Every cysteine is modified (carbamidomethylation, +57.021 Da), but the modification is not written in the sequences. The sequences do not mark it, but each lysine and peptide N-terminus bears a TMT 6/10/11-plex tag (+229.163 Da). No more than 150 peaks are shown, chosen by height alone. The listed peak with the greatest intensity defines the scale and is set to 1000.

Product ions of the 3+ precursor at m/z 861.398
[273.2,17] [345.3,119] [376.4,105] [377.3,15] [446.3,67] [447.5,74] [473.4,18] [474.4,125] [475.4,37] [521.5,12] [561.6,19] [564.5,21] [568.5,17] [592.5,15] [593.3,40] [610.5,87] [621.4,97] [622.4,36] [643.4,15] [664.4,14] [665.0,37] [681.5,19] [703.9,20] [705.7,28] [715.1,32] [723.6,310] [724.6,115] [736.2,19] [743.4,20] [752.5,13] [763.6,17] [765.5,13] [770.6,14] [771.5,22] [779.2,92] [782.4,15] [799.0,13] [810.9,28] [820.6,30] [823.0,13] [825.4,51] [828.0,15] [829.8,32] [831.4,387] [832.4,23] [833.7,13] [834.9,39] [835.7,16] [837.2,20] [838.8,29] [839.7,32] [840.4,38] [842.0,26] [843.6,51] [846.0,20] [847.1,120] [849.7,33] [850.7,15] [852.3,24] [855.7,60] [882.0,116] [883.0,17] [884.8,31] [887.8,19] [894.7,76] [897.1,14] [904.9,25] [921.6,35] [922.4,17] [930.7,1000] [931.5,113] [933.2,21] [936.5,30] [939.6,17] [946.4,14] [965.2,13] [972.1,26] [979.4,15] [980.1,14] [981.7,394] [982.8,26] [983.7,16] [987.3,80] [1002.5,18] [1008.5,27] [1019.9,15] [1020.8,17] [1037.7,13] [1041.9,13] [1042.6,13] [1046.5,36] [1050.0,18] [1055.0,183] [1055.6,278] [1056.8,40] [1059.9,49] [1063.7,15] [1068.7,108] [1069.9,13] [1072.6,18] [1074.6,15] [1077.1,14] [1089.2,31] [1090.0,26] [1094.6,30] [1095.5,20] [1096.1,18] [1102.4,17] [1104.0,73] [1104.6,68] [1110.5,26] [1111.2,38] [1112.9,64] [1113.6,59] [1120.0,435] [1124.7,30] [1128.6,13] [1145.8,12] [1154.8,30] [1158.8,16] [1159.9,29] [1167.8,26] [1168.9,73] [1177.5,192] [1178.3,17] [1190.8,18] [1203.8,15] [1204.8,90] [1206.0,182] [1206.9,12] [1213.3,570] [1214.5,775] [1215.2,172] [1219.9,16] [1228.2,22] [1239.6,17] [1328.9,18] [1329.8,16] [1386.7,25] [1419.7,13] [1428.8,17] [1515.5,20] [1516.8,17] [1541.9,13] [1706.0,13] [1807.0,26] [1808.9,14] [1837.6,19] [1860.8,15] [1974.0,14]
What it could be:
1) DEFPYCLTCFCDLYAK and a sodium ion in place of a proton (+21.982 Da), position not fixed by the fragments [90%]
Source protein: Four and a half LIM domains protein 2 (Fhl2, O70433)
Protein positions: 204-219
Species: Mus musculus
Observed mass: 2581.172 Da
What each peak is:
y1	376.4
y2	447.5
y3	610.5
y4	723.6
y9^2+	715.1
y10^2+	771.5
y12^2+	933.2
y13^2+	981.7
y14^2+	1055.0
y15^2+	1120.0
b1	345.3
b2	474.4
b3	621.4
b12^2+	930.7
b13^2+	987.3
b14^2+	1068.7
y4-18	705.7
y5-17	843.6
b12-18^2+	921.6
a2	446.3
y1 isotope	377.3
b2 isotope	475.4
b3 isotope	622.4
y4 isotope	724.6

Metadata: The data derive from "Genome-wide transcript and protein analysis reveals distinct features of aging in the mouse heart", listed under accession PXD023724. The sample was sourced from Mus musculus. Whole hearts lysed in SDS buffer, reduced/alkylated, methanol/chloroform precipitated, Lys-C/trypsin digested, TMT 10-plex labelled, basic reversed-phase fractionated into 24 fractions, LC-MS/MS on Orbitrap Fusion. Enzyme used for proteolysis: trypsin. Which instrument and fragmentation? Orbitrap Fusion and CID. Fragment m/z values are accurate only to about 0.5.